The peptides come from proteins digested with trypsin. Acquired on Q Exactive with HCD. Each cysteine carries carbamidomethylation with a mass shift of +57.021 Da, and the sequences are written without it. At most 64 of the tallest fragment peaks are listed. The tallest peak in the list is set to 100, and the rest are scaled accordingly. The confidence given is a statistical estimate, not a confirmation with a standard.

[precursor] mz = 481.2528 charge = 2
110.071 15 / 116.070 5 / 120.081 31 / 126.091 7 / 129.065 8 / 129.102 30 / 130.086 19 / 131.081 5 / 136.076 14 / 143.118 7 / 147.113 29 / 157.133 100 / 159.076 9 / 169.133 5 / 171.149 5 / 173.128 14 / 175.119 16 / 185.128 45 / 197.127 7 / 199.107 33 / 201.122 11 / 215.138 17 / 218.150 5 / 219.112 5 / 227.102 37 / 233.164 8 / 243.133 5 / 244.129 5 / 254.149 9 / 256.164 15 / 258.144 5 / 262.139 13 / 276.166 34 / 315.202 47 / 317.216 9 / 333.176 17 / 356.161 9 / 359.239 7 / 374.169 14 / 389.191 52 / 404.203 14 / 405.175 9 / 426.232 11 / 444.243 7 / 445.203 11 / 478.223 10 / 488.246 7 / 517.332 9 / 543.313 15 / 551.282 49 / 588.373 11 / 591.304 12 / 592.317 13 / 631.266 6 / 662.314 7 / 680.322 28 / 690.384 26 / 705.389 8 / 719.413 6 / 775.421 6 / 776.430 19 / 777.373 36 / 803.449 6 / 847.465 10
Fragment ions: 147.113 y1 +K, 262.139 y2 +D, 333.176 y3 +A, 551.282 y5 +FA, 680.322 y6 +E, 777.373 y7 +P, 389.191 y7^2, 185.128 b2 +AL, 129.102 y1-18, 130.086 y1-17, 244.129 y2-18, 662.314 y6-18, 157.133 a2, 199.107 internal PE-28, 219.112 internal FA, 227.102 internal PE, 356.161 internal PEF-18, 374.169 internal PEF, 405.175 internal FAAD, 631.266 internal PEFAAD, 120.081 imm F
Call: ALPEFAADK (99%)
PTMs: none | Mass error: -0.6 ppm | Share of listed intensity explained: 54% | Cleavages seen: 6 of 8